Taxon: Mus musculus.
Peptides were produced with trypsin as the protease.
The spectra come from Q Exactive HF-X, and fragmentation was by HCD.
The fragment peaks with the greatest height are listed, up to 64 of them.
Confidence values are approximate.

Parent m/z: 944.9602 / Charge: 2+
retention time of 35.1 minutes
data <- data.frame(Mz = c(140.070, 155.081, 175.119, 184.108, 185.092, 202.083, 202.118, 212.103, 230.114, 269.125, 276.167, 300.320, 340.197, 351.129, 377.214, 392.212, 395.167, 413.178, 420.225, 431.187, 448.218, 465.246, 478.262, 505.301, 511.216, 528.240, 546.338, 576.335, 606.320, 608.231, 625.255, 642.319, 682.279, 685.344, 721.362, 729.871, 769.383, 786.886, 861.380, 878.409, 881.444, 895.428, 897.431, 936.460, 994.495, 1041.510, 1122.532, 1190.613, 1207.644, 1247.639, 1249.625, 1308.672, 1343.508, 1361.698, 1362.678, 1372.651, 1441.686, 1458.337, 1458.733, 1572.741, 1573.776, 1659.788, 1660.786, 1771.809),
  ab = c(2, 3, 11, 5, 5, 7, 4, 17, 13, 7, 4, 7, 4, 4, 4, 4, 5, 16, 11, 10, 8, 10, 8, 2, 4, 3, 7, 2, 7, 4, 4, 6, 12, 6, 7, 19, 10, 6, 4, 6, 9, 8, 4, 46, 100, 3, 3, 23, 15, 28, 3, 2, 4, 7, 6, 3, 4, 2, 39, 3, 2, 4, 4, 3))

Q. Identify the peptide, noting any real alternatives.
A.
* QTSNPNGPVPQYQTTTR: 99%

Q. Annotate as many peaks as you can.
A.
994.495 y8
1458.733 y13
1247.639 y11
1190.613 y10
729.871 y13 2+
212.103 b2-H2O
413.178 b4-H2O
230.114 b2
682.279 b7-NH3
175.119 y1
465.246 internal-PNGPV
769.383 y6
431.187 b4
478.262 y4
895.428 b9
202.083 internal-SN
721.362 y13-NH3 2+
269.125 internal-PNG
606.320 y5
786.886 y14 2+
625.255 b6-NH3
276.167 y2
377.214 y3
202.118 a2
511.216 b5-NH3
528.240 b5
155.081 internal-GP

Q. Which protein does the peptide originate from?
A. Plakophilin-4 (Pkp4, Q68FH0), residues 294 to 310.